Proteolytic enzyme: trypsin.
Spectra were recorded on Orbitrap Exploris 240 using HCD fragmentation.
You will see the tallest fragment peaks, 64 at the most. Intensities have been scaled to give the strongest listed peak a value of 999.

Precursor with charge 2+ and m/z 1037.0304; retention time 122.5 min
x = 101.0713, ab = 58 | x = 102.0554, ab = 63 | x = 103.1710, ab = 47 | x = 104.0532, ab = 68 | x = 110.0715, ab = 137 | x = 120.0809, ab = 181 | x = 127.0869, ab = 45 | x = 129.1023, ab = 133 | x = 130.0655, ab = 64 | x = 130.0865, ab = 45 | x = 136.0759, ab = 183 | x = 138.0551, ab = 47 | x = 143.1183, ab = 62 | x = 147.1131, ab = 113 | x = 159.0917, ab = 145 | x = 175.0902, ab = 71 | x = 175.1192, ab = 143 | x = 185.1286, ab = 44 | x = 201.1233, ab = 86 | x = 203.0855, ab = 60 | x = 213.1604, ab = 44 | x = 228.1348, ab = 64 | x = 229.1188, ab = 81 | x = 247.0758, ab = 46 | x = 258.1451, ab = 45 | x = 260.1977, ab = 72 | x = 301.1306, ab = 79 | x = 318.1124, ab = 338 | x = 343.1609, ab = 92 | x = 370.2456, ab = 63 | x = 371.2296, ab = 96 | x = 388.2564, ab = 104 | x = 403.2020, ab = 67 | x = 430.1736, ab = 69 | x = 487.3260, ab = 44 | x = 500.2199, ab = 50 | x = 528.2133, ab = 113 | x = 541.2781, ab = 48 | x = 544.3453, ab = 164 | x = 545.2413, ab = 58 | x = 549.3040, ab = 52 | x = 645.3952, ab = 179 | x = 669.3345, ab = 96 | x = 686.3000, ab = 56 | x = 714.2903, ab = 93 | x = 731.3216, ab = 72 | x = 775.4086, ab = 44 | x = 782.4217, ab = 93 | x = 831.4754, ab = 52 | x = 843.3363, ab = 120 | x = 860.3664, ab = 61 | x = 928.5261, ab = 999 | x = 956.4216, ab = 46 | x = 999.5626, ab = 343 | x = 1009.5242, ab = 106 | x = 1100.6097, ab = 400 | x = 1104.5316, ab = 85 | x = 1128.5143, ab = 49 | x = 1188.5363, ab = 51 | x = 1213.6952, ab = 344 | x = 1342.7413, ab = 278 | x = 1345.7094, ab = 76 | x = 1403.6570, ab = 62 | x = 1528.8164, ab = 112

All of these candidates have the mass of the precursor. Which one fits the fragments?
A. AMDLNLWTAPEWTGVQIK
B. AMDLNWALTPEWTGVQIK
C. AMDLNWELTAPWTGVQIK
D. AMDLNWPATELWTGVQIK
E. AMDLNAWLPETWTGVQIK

C, peptide AMDLNWELTAPWTGVQIK.

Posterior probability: 99%
Peaks accounted for:
ion	m/z
y1 +K	147.1131
y2 +I	260.1977
y3 +Q	388.2564
y4 +V	487.3260
y5 +G	544.3453
y6 +T	645.3952
y7 +W	831.4754
y8 +P	928.5261
y9 +A	999.5626
y10 +T	1100.6097
y11 +L	1213.6952
y12 +E	1342.7413
y13 +W	1528.8164
b2 +AM	203.0855
b3 +D	318.1124
b5 +LN	545.2413
b6 +W	731.3216
b7 +E	860.3664
y1-H2O	129.1023
y1-NH3	130.0865
y3-H2O	370.2456
y3-NH3	371.2296
b5-NH3	528.2133
b6-NH3	714.2903
b7-NH3	843.3363
b8-NH3	956.4216
b10-NH3	1128.5143
a2	175.0902
internal DL-CO	201.1233
internal LN	228.1348
internal DL	229.1188
internal MD	247.0758
internal TGV	258.1451
internal NW	301.1306
internal DLN	343.1609
internal NWE	430.1736
internal PWTGV	541.2781
internal PWTGVQ	669.3345
imm(Q)	101.0713
imm(E)	102.0554
imm(M)	104.0532
imm(W)	159.0917